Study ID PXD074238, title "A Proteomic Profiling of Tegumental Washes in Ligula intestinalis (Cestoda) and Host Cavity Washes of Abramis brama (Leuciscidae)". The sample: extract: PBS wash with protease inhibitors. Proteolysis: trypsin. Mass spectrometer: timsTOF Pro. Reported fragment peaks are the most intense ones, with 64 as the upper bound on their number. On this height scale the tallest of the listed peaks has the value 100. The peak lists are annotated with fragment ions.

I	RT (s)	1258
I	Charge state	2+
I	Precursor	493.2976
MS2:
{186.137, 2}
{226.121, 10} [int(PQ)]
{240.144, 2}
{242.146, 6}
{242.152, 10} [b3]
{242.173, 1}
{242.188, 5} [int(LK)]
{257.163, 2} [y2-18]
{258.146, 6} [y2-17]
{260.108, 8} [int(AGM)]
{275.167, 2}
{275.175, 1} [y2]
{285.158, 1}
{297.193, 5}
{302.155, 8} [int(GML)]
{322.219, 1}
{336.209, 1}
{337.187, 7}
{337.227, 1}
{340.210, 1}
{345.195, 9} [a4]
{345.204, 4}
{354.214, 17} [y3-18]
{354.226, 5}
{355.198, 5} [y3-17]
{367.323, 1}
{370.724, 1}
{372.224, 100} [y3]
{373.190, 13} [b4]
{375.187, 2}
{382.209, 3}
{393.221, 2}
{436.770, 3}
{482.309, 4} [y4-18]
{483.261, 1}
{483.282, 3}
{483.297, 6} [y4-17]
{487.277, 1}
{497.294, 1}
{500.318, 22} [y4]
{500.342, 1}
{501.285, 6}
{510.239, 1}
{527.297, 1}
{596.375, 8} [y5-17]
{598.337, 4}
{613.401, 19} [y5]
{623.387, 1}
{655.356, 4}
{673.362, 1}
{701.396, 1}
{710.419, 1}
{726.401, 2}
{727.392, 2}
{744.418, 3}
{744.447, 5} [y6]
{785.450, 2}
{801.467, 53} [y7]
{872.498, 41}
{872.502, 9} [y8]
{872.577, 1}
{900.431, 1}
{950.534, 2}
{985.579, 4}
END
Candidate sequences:
  IAGMLKPQK - secure
Mods: none
Elemental formula: C44H80N12O11S
Matched intensity: 69%
Cleavages seen: 7 of 8
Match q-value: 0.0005
Precursor neutral mass: 984.581 Da
Residues whose order the peaks leave open: Q8-K9